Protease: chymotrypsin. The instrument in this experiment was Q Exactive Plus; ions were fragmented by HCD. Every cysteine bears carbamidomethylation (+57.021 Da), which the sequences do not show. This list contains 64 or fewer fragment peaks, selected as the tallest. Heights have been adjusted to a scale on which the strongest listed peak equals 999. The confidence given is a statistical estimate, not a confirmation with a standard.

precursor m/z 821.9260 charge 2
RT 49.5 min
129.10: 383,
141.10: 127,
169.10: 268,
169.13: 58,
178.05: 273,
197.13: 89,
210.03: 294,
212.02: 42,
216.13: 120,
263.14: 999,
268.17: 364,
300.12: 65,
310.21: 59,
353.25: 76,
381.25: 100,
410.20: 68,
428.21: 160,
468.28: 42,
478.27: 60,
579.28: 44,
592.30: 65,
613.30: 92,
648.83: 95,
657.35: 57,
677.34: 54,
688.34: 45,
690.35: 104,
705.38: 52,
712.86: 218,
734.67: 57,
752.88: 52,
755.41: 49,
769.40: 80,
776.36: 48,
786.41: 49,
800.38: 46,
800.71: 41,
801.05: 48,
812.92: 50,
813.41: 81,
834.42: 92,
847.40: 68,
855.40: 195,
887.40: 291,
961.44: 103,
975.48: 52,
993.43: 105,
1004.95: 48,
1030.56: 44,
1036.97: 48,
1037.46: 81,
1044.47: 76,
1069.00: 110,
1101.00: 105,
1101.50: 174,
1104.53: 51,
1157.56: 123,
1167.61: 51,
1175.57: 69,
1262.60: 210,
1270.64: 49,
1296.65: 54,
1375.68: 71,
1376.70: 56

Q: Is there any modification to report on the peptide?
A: None to report.

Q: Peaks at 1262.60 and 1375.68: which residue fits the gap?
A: The gap amounts to 113.08; the matching residue is leucine or isoleucine (L/I) at residue mass 113.08.

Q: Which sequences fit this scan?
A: APVISAEKAYHEQLS [almost certain]

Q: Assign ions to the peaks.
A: 141.10 is a2 | 169.10 is b2 | 268.17 is b3 | 310.21 is internal PVI | 353.25 is a4 | 381.25 is b4 | 468.28 is b5 | 579.28 is y10-H2O^2 | 613.30 is y5 | 648.83 is b12^2 | 688.34 is y12^2 | 712.86 is b13^2 | 769.40 is b14^2 | 776.36 is y6 | 786.41 is y14^2 | 812.92 is precursor-H2O^2 | 813.41 is precursor-NH3^2 | 847.40 is y7 | 975.48 is y8 | 1030.56 is b10 | 1104.53 is y9 | 1157.56 is y10-H2O | 1167.61 is b11 | 1175.57 is y10 | 1262.60 is y11 | 1296.65 is b12 | 1375.68 is y12

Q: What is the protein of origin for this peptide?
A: Tubulin alpha-1A chain (TUBA1A, Q71U36), residues 273 to 287 (not unique: other genes encoding it, 4).